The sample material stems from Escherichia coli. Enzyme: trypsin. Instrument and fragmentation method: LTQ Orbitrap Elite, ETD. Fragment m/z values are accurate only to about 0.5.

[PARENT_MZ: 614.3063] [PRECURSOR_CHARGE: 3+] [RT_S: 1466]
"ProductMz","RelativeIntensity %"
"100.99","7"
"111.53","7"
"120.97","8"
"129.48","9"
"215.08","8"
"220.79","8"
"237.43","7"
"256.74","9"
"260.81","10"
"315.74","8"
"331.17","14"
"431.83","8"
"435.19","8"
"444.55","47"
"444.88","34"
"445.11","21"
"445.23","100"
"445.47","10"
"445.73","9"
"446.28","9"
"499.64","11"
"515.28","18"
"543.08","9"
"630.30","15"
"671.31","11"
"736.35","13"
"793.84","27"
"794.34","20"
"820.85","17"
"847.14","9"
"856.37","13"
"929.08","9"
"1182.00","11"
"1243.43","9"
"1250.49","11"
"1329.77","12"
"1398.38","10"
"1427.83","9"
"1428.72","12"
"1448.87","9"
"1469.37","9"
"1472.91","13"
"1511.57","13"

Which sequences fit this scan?
#1 [Gln->pyro-Glu]-QKDEVAERQQDLAEAK (0.99)

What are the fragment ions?
* 331.17 = z3
* 515.28 = z5
* 630.30 = z6
* 736.35 = z13(2+)
* 793.84 = z14(2+)
* 671.31 = c6
* 543.08 = c9(2+)
* 820.85 = c14(2+)
* 856.37 = c15(2+)

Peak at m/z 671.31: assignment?
m/z 671.31 corresponds to c6, i.e. the first 6 residues (QKDEVA), charge 1+.

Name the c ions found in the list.
c6, c9, c14 and c15.